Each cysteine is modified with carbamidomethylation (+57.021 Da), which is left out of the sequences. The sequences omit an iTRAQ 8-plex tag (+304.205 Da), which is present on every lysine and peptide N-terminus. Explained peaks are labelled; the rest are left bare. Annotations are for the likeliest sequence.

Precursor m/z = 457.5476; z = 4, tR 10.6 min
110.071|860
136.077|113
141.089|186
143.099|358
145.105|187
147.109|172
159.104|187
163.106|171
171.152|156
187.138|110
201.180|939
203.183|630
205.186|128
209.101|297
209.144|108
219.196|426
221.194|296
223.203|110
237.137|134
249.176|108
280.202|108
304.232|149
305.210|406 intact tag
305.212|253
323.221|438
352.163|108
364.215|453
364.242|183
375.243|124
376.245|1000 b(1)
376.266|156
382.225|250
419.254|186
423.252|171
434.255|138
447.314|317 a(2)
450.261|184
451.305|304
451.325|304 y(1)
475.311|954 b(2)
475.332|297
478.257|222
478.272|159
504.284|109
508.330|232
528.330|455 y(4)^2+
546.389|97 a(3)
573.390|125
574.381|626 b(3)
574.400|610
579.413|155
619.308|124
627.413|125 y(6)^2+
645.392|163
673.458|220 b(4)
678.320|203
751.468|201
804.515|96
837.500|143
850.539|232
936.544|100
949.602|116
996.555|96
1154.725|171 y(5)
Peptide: AVVVVGDKK - very high
Modified residues: only the fixed ones; Elemental formula: C62[13C]21H147N20[15N]3O21; Backbone bonds with an ion: 6 of 8; Neutral mass: 1826.161 Da

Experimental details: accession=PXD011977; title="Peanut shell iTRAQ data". Source species: Arachis hypogaea. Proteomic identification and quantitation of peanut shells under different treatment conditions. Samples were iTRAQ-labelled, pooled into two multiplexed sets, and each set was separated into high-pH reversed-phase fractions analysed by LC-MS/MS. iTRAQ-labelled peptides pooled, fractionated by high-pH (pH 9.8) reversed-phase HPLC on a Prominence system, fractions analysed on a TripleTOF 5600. Peptides were generated by digestion with trypsin. Mass spectrometer used: TripleTOF 5600.